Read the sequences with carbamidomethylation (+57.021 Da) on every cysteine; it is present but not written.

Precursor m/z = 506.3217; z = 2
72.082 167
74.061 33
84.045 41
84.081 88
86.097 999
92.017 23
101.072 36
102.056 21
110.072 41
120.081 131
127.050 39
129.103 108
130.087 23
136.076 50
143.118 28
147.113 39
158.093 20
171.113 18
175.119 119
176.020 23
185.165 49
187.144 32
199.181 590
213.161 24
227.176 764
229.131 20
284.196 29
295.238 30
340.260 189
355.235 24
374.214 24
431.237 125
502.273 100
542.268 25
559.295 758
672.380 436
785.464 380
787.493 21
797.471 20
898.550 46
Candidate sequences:
1. ILLLGAGGAAR (99%)
PTMs: none
Elemental formula: C45H82N14O12
Calculated monoisotopic mass: 1010.6237 Da
Matched intensity: 82%
Bond coverage: 8 of 10
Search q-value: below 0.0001
Order not shown by the fragments: G8-A10
Peak annotations:
- imm L/I, 86.097
- internal LG-CO, 143.118
- y1-NH3+, 158.093
- internal LG, 171.113
- y1+, 175.119
- a2+, 199.181
- b2+, 227.176
- y2-NH3+, 229.131
- internal LLG, 284.196
- b3+, 340.260
- internal LLGA, 355.235
- y4+, 374.214
- y5+, 431.237
- y6+, 502.273
- y7-NH3+, 542.268
- y7+, 559.295
- y8+, 672.380
- y9+, 785.464
- y10+, 898.550

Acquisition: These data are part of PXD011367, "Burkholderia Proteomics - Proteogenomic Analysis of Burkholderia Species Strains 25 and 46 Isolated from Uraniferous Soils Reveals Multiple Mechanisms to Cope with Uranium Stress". This one is from Burkholderia sp. H5.7(2011). Conditions of this sample: strain: SRS-46; genome: SAMN08567954; material: cells; treatment: uranyl nitrate; dose: 1000 µM uranium; time: 1 day; medium: 4 M medium with 0.04% yeast extract. Protein digestion was performed with trypsin. Mass spectrometer used: Q Exactive.